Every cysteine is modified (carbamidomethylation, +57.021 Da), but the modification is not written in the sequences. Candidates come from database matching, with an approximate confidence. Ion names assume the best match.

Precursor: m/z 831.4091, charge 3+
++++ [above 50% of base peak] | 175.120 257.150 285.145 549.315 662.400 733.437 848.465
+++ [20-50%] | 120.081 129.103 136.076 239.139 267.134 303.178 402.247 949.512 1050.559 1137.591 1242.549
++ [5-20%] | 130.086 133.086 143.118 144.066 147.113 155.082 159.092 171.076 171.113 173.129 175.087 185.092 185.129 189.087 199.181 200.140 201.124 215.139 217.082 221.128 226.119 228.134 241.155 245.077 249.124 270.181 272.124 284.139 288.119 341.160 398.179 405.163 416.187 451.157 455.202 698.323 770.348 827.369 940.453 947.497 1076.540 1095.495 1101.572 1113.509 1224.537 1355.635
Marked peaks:
y1 +R 175.120
y2 +Q 303.178
y3 +V 402.247
y4 +F 549.315
y5 +I 662.400
y6 +A 733.437
y7 +D 848.465
y8 +T 949.512
y9 +T 1050.559
y10 +S 1137.591
b2 +(ac)-EL 285.145
b3 +M 416.187
b9 1113.509
b10 +E 1242.549
b11 +I 1355.635
b2-H2O 267.134
b3-H2O 398.179
b4-H2O 455.202
b9-H2O 1095.495
b10-H2O 1224.537
a1 144.066
a2 257.150
internal-GP 155.082
internal-ST-H2O 171.076
internal-IS-CO 173.129
internal-AI 185.129
internal-ST 189.087
internal-VQ-CO 200.140
internal-IS 201.124
internal-TD 217.082
internal-VQ 228.134
internal-DE 245.077
internal-PW 284.139
internal-TDA 288.119
internal-GPW 341.160
internal-STTD 405.163
internal-PWNKDE 770.348
Imm-F 120.081
Imm-W 159.092
Shortlist:
* (ac)-ELMGPWNKDEISTTDAIFVQR	0.30

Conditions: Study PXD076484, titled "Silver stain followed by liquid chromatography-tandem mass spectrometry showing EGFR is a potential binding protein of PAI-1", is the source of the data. The sample comes from Homo sapiens. Sample conditions: strain: Panc-1; material: pancreatic ductal adenocarcinoma cells; treatment: pull-down with bait Flag-PAI-1; extract: anti-Flag immunoprecipitate. Digestion enzyme: trypsin. Instrument and fragmentation method: Q Exactive Plus, HCD.